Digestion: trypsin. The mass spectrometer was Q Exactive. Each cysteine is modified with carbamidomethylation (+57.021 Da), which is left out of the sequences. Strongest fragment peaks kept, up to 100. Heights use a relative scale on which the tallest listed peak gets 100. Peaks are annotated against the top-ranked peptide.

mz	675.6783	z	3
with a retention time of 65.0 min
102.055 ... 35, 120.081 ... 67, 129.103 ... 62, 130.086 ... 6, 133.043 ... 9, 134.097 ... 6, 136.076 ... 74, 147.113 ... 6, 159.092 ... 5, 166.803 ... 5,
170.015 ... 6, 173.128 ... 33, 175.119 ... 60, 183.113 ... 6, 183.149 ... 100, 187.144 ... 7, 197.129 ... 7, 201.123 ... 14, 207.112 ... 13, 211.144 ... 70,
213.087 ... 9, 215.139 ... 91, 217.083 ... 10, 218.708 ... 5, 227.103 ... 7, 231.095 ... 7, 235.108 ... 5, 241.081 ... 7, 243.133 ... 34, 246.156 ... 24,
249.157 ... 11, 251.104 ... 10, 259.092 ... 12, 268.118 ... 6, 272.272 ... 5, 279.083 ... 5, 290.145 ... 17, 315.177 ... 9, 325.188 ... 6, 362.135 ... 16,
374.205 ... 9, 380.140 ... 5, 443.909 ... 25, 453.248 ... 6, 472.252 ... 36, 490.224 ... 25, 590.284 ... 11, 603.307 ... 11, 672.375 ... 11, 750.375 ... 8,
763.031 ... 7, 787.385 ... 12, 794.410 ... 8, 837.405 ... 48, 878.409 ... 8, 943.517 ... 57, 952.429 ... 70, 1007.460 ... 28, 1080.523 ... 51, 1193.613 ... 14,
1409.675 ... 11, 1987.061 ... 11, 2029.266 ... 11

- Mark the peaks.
  int(PL-CO) = 183.149, a2 = 215.139, immonium Y = 136.076, y8 = 952.429, int(PL) = 211.144, immonium F = 120.081, y1 = 175.119, y9 = 1080.523, y7 = 837.405, immonium E = 102.055, b2 = 243.133, y4 = 490.224, y2 = 290.145, y10 = 1193.613, int(SF-CO) = 207.112, y5 = 603.307, int(PLYSE) = 590.284, y12 = 1409.675, int(YS) = 251.104, int(SE) = 217.083, int(PLY) = 374.205, y6 = 750.375, int(EP) = 227.103, int(SF) = 235.108

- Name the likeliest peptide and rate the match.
  IEPLYSEIKDSFLAEDR (prob. 99%)

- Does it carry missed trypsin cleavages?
  1 in total, after K9.

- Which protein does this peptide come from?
  HD-GYP domain-containing protein (FUT82_11625, A0AAE6M877, Treponema phagedenis), residues 73 to 89 (other genes whose proteins hold it: 1).

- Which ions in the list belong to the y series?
  y1, y2, y4, y5, y6, y7, y8, y9, y10 and y12.